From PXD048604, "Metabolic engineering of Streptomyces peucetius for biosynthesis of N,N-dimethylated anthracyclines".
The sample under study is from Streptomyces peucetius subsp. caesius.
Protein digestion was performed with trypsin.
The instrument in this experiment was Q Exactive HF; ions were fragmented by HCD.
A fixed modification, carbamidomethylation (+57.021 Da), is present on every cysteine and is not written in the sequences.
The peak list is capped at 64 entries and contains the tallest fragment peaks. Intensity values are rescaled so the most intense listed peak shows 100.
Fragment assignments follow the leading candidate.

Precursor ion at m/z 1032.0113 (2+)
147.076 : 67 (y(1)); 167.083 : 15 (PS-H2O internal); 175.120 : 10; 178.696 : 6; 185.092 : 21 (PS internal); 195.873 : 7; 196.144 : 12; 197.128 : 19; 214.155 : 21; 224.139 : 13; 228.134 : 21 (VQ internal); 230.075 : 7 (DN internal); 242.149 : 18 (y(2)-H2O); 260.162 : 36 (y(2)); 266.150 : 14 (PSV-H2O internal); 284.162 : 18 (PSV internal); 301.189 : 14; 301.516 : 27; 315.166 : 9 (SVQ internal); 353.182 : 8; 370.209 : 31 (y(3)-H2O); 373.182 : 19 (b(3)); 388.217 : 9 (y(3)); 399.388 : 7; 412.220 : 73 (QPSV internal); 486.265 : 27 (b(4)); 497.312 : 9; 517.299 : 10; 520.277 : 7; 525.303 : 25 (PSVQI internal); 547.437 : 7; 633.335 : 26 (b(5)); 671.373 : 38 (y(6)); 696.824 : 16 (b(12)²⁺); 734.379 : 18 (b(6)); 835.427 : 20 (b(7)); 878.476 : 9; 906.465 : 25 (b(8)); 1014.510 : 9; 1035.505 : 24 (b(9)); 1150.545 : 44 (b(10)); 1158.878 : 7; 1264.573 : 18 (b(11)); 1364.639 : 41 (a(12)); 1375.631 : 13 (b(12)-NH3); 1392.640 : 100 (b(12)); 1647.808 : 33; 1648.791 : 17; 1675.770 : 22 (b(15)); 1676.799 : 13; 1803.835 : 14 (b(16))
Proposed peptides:
  RSEIFTTAEDNQPSVQIQ | 0.99
Calculated mass: 2061.9967 Da
Precursor error: +5.5 ppm
Backbone bonds with an ion: 13 of 17
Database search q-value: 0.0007
From protein: Chaperone protein DnaK (dnaK, A0ABY6IGM5)
Protein's organism: Streptomyces peucetius